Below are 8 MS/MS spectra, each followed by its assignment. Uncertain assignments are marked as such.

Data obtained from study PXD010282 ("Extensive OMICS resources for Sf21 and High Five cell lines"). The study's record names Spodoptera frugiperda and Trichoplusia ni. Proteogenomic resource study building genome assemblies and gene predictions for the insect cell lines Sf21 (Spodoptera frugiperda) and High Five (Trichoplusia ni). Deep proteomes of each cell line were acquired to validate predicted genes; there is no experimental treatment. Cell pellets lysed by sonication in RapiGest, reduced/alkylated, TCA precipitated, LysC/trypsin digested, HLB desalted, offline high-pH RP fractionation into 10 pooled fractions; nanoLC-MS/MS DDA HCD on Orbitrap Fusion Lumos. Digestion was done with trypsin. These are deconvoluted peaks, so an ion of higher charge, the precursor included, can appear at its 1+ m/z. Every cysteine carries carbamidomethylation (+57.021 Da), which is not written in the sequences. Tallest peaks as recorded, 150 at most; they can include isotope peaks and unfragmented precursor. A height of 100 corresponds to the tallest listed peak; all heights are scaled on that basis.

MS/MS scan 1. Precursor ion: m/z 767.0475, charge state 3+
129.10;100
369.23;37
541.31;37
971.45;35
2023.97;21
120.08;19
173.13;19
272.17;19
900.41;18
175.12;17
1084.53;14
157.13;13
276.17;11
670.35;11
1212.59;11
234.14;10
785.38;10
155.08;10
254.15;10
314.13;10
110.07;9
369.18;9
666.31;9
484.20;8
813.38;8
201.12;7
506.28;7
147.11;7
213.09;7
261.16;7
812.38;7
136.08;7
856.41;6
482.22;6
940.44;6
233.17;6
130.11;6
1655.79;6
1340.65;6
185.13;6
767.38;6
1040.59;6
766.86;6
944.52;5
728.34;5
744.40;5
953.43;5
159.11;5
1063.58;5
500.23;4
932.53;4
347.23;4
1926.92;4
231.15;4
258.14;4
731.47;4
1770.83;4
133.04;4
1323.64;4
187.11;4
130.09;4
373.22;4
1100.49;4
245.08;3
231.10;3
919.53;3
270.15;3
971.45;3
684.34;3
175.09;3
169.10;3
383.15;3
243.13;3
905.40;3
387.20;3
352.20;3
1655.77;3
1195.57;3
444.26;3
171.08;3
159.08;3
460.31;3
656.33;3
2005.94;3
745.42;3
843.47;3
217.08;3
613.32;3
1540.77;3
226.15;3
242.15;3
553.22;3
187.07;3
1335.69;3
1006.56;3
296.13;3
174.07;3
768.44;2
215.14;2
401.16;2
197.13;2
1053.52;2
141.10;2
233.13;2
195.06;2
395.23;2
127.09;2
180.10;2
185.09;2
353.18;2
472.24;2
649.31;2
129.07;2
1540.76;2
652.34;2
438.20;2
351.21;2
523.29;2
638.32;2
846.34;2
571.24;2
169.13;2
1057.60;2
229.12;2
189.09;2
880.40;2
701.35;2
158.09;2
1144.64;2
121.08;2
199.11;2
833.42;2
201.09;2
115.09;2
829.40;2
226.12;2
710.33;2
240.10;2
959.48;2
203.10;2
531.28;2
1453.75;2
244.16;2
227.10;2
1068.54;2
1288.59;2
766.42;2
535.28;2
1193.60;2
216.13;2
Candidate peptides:
#1 FKPGVDDSLQQIASFCHPPR - confident, 99%
Cleavages seen: 17 of 19; Precursor neutral mass: 2298.121 Da; Order not fixed by the main ion series: F1-K2, G4-V5
Fragment assignments: y1 175.12, y2 272.17, y3 369.23, y4 506.28, y5 666.31, y6 813.38, y7 900.41, y8 971.45, y9 1084.53, y10 1212.59, y11 1340.65, y12 1453.75, y13 1540.77, y14 1655.79, y15 1770.83, y17 1926.92, y18 2023.97, b2 276.17, b3 373.22, b9 959.48, y1-NH3 158.09, y3-NH3 352.20, y8-H2O 953.43, y10-NH3 1195.57, y11-NH3 1323.64, y18-H2O 2005.94, b12-NH3 2+ 656.33, int. PGVD 369.18, int. PGVDD 484.20, immonium H 110.07, immonium F 120.08, immonium C(cam) 133.04, immonium F 13C 121.08

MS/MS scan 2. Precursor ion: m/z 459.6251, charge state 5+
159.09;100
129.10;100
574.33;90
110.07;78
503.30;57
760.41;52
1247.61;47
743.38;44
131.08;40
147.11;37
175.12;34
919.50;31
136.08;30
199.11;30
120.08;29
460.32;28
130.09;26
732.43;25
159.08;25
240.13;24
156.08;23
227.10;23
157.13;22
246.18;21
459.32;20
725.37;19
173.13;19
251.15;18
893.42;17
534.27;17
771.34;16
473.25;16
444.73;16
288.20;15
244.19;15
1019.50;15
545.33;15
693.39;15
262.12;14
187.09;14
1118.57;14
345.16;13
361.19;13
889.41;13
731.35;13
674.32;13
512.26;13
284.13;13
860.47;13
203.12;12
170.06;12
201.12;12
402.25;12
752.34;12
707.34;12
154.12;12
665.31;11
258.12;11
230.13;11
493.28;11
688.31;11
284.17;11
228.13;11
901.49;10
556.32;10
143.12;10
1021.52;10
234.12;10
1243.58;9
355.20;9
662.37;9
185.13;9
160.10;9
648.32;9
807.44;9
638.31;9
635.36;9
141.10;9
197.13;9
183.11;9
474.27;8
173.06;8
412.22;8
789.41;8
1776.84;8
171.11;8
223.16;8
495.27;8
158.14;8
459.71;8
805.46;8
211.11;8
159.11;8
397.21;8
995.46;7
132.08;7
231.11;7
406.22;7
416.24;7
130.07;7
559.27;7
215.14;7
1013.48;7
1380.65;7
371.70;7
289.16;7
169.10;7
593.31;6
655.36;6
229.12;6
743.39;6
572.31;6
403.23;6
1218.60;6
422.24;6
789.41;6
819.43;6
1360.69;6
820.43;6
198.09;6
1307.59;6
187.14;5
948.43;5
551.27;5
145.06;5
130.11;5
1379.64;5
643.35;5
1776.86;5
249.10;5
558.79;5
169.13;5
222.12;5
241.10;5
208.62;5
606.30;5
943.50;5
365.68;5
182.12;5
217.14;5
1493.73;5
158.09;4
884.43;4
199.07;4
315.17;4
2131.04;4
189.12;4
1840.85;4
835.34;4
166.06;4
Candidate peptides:
#1 VPEKPADLHMVEIM[Oxidation]EM[Oxidation]QHK - likely, 70%
#2 VPEKPADLHM[Oxidation]VEIMEM[Oxidation]QHK - unlikely, 20%
Protein match: SFRICE_000619 (LOC118274639, A0A2H1V2E8); Precursor neutral mass: 2293.089 Da
Fragment assignments (first sequence): y1 147.11, y2 284.17, y4 559.27, y5 688.31, y6 835.34, y7 948.43, y10 1307.59, y15 1840.85, b2 197.13, b10 1118.57, y1-H2O 129.10, y1-NH3 130.09, y4-CH4SO 495.27, y6-CH4SO 771.34, y7-CH4SO 884.43, y8-CH4SO 1013.48, y10-CH4SO 1243.58, y11-CH4SO 1380.65, y12-CH4SO 1493.73, y15-CH4SO 1776.84, y18-CH4SO 2131.04, b10-NH3 2+ 551.27, a2 169.13, immonium H 110.07, y1-H2O 13C 130.11

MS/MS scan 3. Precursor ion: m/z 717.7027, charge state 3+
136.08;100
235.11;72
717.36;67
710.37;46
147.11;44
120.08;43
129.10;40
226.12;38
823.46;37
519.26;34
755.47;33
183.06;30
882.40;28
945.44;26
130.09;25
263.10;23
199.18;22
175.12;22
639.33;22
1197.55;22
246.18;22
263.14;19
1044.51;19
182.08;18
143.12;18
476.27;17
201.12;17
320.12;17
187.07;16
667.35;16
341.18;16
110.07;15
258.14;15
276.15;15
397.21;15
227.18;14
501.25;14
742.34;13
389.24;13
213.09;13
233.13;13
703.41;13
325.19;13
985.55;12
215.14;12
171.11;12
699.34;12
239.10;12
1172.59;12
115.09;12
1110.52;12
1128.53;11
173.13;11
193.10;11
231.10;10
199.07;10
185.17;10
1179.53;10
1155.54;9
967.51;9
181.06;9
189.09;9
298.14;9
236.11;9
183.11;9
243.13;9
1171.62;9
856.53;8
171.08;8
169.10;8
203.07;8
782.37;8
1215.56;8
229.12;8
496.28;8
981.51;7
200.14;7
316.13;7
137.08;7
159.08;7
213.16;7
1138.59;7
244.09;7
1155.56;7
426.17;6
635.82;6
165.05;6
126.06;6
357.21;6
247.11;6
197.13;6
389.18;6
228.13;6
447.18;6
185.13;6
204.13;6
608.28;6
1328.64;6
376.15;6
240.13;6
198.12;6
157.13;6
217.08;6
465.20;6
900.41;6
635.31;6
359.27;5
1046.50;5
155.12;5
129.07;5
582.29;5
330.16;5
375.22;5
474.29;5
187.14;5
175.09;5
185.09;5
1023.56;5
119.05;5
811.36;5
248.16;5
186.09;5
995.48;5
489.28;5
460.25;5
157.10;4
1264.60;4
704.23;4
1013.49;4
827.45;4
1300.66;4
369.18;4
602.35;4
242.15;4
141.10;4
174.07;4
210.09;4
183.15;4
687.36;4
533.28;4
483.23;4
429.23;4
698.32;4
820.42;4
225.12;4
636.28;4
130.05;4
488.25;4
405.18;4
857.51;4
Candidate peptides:
#1 ESGIGRENGLDSLLAYTEVK - confident, 99%
Cleavages seen: 12 of 19; Precursor neutral mass: 2150.086 Da; Order not fixed by the main ion series: E1-S2, G3-G9
Fragment assignments: y1 147.11, y2 246.18, y3 375.22, y4 476.27, y5 639.33, y6 710.37, y7 823.46, y9 1023.56, y10 1138.59, b2 217.08, b9 900.41, b10 1013.49, b11 1128.53, b12 1215.56, b12 2+ 608.28, b13 1328.64, y1-H2O 129.10, y1-NH3 130.09, y3-H2O 357.21, y8-NH3 2+ 460.25, b2-H2O 199.07, b4-H2O 369.18, b6-H2O 582.29, b9-H2O 882.40, b10-H2O 995.48, b11-H2O 1110.52, b12-H2O 1197.55, a2 189.09, int. GIG 228.13, int. SGI-H2O 240.13, int. SGI 258.14, int. TEV 330.16, int. AYTE 465.20, immonium Y 136.08, immonium Y 13C 137.08

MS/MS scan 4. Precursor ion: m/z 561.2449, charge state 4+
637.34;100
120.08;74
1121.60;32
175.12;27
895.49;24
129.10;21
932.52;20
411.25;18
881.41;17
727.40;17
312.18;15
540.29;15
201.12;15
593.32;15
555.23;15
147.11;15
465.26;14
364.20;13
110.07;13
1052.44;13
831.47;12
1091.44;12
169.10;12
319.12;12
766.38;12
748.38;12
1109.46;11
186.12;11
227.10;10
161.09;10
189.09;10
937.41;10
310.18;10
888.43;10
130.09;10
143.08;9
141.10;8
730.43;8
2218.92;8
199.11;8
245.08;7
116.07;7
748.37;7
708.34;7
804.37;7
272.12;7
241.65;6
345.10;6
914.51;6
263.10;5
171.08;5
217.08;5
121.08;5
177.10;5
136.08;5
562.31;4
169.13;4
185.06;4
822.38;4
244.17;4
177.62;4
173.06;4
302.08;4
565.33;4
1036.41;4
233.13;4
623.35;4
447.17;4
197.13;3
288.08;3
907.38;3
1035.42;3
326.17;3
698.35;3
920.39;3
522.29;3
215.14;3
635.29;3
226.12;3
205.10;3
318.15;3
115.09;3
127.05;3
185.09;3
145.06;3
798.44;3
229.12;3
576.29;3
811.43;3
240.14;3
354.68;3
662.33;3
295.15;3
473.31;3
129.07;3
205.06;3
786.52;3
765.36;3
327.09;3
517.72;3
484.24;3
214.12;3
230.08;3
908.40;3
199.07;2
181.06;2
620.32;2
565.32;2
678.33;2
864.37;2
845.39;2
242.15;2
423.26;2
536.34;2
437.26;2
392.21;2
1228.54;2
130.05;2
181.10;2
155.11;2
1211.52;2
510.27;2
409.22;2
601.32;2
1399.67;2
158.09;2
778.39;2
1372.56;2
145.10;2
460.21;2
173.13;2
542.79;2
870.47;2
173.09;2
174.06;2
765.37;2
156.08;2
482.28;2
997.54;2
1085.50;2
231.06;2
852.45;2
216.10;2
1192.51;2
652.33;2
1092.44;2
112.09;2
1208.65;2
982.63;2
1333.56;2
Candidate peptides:
#1 [Acetyl]-M[Oxidation]RPQQNGGDDGFDEPEVHR - probable, 90%
Cleavages seen: 8 of 18; Precursor neutral mass: 2240.950 Da; Order not fixed by the main ion series: M1-D10, G11-F12
Fragment assignments: y1 175.12, y2 312.18, y3 411.25, y4 540.29, y5 637.34, y6 766.38, y7 881.41, y9 1085.50, y1-NH3 158.09, y2-NH3 295.15, y6-H2O 748.38, int. GGD 230.08, int. GDD 288.08, int. PEV 326.17, int. GGDD 345.10, immonium H 110.07, immonium R-NH3 112.09, immonium F 120.08, immonium F 13C 121.08

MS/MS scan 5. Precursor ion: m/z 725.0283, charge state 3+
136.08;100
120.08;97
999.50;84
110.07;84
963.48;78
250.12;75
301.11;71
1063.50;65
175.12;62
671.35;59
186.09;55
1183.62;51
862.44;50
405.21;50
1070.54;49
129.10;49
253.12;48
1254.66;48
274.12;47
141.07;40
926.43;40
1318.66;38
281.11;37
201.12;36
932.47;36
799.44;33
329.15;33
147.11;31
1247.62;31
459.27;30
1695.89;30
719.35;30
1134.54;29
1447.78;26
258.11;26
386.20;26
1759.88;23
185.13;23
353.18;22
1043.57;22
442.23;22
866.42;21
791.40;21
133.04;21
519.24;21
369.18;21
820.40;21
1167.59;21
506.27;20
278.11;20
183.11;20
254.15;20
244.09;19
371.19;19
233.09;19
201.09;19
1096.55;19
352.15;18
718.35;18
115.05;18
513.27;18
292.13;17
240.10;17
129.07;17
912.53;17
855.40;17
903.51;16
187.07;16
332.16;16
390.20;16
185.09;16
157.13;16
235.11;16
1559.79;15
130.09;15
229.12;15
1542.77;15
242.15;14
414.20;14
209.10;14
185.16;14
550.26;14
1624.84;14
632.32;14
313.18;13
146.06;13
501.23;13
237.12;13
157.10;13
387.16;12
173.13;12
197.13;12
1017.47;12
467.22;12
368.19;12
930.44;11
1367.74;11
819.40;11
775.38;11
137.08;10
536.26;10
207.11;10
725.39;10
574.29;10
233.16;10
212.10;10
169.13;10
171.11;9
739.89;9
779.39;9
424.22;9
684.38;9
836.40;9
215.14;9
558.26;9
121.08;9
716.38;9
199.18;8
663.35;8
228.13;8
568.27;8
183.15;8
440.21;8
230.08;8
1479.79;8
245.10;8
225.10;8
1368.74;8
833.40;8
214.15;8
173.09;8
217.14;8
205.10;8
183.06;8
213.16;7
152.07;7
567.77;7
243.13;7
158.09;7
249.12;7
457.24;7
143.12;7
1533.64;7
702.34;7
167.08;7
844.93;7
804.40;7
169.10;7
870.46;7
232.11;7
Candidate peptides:
#1 GGADLAEQLALAHAQLM[Oxidation]YER - confident, 99%
Cleavages seen: 12 of 19; Protein match: LOW QUALITY PROTEIN: hamartin (LOC118270904, A0A9R0DRW6); Precursor neutral mass: 2172.063 Da; Order not fixed by the main ion series: E7-Q8, L9-L11, Q15-M17, Y18-E19
Fragment assignments: y1 175.12, y3 467.22, y6 855.40, y7 926.43, y8 1063.50, y9 1134.54, y9 2+ 567.77, y12 2+ 716.38, y14 2+ 844.93, y15 1759.88, b2 115.05, b3 186.09, b4 301.11, b5 414.20, b14 1318.66, y4-CH4SO 550.26, y5-CH4SO 663.35, y6-CH4SO 791.40, y7-CH4SO 862.44, y8-CH4SO 999.50, y9-CH4SO 1070.54, y10-CH4SO 1183.62, y11-CH4SO 1254.66, y12-CH4SO 1367.74, y12-CH4SO 2+ 684.38, y14-CH4SO 1624.84, y14-NH3 2+ 836.40, b16-NH3 1542.77, a3 158.09, a5 386.20, prec-NH3 3+ 719.35, int. GAD 244.09, int. QLA 313.18, int. AEQ 329.15, int. EQL-H2O 353.18, int. EQL 371.19, int. LAEQ 442.23, immonium H 110.07, immonium Y 136.08, immonium Y 13C 137.08, int. GAD 13C 245.10, y9 2+ 13C 568.27, y12-CH4SO 13C 1368.74

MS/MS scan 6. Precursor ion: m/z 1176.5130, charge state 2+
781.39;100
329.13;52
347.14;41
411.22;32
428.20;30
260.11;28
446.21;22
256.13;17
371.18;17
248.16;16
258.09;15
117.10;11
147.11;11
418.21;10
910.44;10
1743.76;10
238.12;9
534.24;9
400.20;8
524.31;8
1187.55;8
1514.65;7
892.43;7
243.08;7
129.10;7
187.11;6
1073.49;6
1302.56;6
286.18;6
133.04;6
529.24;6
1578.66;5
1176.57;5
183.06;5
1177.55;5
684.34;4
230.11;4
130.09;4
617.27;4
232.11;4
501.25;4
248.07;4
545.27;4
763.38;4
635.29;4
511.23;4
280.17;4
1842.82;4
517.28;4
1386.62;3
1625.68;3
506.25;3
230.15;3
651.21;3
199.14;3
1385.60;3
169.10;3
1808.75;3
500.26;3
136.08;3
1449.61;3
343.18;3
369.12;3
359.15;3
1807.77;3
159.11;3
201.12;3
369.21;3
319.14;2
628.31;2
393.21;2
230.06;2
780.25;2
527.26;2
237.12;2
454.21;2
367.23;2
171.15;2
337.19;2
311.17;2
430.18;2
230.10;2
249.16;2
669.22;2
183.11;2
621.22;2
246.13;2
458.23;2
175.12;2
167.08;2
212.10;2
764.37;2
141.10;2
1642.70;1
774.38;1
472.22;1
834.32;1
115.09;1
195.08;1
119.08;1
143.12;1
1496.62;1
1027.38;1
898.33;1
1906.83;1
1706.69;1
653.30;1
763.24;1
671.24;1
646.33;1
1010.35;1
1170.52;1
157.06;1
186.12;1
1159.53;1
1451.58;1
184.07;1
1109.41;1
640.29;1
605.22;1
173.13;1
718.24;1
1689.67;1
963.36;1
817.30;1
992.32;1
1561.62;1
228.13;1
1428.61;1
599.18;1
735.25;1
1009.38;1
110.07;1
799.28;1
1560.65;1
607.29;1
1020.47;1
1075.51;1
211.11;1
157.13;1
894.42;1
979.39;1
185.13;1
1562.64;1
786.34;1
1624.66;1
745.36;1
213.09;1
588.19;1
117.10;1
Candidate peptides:
#1 VCSVVTQEM[Oxidation]DNYEPCIYTK - confident, 99%
Cleavages seen: 17 of 18; Protein match: Catenin alpha isoform X1 (LOC118280978, A0A9R0DZA4); Precursor neutral mass: 2351.011 Da; Order not fixed by the main ion series: V1-C2
Fragment assignments: y1 147.11, y2 248.16, y3 411.22, y4 524.31, y5 684.34, y6 781.39, y7 910.44, y8 1073.49, y9 1187.55, y10 1302.56, y11 1449.61, y12 1578.66, y13 1706.69, y14 1807.77, y15 1906.83, b2 260.11, b3 347.14, b4 446.21, b5 545.27, b6 646.33, b7 774.38, y1-H2O 129.10, y1-NH3 130.09, y2-H2O 230.15, y3-H2O 393.21, y6-H2O 763.38, y6-NH3 764.37, y7-H2O 892.43, y9-NH3 1170.52, y11-CH4SO 1385.60, y12-CH4SO 1514.65, y12-H2O 1560.65, y12-NH3 1561.62, y13-CH4SO 1642.70, y13-NH3 1689.67, y14-CH4SO 1743.76, y15-CH4SO 1842.82, b3-H2O 329.13, b4-H2O 428.20, b5-H2O 527.26, b6-H2O 628.31, a2 232.11, a3 319.14, a4 418.21, a5 517.28, int. SV-CO 159.11, int. SV-H2O 169.10, int. VV-CO 171.15, int. VT-CO 173.13, int. VT-H2O 183.11, int. SV 187.11, int. VV 199.14, int. VT 201.12, int. TQ-H2O 212.10, int. CS-H2O 230.06, int. PC-CO 230.10, int. TQ 230.11, int. CS 248.07, int. PC 258.09, int. SVV 286.18, int. TQE 359.15, int. PCI 371.18, int. VTQE 458.23, int. PCIY 534.24, int. PCIYT 635.29, immonium C(cam) 133.04, immonium Y 136.08, y2 13C 249.16, y11-CH4SO 13C 1386.62

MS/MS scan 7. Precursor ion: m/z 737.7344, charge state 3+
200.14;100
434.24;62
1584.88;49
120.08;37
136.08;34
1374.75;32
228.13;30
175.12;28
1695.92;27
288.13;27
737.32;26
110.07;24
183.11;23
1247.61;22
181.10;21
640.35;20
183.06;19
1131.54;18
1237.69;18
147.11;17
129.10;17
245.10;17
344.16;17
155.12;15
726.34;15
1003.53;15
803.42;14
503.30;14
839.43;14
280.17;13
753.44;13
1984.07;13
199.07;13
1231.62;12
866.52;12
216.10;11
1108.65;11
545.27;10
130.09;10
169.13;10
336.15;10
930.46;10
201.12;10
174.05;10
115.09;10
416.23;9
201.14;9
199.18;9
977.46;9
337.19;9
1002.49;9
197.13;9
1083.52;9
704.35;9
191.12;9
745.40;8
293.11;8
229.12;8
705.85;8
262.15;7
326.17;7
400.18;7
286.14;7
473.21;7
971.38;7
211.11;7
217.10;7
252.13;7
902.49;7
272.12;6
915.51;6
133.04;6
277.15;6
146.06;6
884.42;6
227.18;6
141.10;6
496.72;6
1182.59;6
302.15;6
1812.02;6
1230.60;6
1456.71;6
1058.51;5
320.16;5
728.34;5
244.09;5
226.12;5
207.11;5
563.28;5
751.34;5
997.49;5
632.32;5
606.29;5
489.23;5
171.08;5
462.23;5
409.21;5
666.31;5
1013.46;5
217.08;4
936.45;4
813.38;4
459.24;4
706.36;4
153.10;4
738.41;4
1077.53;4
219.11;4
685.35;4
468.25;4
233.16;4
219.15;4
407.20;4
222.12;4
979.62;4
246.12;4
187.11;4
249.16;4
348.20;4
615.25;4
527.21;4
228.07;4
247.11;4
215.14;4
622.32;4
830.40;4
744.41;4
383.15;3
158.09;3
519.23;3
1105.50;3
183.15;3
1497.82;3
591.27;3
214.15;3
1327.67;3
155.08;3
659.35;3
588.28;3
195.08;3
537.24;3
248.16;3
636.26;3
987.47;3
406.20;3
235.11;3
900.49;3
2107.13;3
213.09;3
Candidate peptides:
#1 NLGDVQPLHEEILLHSQLR - confident, 99%
Cleavages seen: 12 of 18; Precursor neutral mass: 2210.181 Da; Order not fixed by the main ion series: N1-L2, G3-D4, V5-Q6, E11-I12, S16-L18
Fragment assignments: y1 175.12, y4 503.30, y5 640.35, y6 753.44, y7 866.52, y9 1108.65, y10 1237.69, y11 1374.75, y12 2+ 744.41, y13 1584.88, y15 1812.02, y17 1984.07, b2 228.13, b4 400.18, y1-NH3 158.09, y14-NH3 1695.92, b2-NH3 211.11, b4-NH3 383.15, b7-H2O 706.36, b12-H2O 1327.67, a2 200.14, int. GDV 272.12, int. LGD 286.14, int. PLH 348.20, int. PLHEE 606.29, immonium H 110.07, a2 13C 201.14

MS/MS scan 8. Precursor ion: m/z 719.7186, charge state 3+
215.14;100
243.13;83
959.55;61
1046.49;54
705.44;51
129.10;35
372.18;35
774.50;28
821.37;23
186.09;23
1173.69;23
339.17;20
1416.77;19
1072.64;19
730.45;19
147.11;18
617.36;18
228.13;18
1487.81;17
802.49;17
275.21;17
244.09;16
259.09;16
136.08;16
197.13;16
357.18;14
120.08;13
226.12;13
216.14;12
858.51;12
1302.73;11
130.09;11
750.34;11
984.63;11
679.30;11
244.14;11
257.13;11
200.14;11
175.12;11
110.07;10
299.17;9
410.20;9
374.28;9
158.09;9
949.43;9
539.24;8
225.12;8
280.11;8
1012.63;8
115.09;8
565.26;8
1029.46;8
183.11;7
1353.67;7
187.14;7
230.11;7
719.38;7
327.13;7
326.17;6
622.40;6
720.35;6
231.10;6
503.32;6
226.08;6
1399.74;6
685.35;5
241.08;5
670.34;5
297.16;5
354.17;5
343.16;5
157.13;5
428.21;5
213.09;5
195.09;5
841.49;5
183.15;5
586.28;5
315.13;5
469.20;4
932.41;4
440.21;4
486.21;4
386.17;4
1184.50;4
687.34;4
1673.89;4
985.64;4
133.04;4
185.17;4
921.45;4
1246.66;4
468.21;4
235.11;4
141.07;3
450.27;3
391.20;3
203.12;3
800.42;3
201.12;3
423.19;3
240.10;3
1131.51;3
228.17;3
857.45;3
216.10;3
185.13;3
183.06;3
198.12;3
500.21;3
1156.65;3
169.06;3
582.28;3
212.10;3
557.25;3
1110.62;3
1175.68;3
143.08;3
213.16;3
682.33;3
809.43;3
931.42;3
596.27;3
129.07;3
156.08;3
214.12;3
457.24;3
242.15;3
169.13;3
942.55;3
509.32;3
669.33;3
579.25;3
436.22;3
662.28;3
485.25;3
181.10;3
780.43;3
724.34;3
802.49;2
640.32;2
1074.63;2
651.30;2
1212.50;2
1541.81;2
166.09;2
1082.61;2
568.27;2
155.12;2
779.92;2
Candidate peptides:
#1 IEELNAANETITQLNEVKK - confident, 99%
Cleavages seen: 16 of 18; Protein match: Nucleoprotein TPR (LOC118272707, A0A9R0D9F8); Precursor neutral mass: 2156.134 Da; Order not fixed by the main ion series: I1-E2, L4-N5
Fragment assignments: y1 147.11, y2 275.21, y3 374.28, y4 503.32, y5 617.36, y6 730.45, y7 858.51, y8 959.55, y9 1072.64, y10 1173.69, y11 1302.73, y12 1416.77, y13 1487.81, y14 2+ 779.92, b2 243.13, b3 372.18, b6 670.34, y1-H2O 129.10, y1-NH3 130.09, y12-NH3 1399.74, y14-NH3 1541.81, b2-H2O 225.12, b3-H2O 354.17, b5-NH3 582.28, a2 215.14, int. AA-CO 115.09, int. AA 143.08, int. NA-CO 158.09, int. NA 186.09, int. LN-CO 200.14, int. TQ-H2O 212.10, int. ET-H2O 213.09, int. NE-CO 216.10, int. NE-H2O 226.08, int. LN 228.13, int. VK 228.17, int. TQ 230.11, int. ET 231.10, int. EE-H2O 241.08, int. QL 242.15, int. NE 244.09, int. NAA 257.13, int. EE 259.09, int. LNA 299.17, int. ANE 315.13, int. ELN-H2O 339.17, int. NEV 343.16, int. ELN 357.18, int. AANE 386.17, int. ELNA 428.21, int. TQLN 457.24, a2 13C 216.14, b2 13C 244.14, y14 2+ 13C 780.43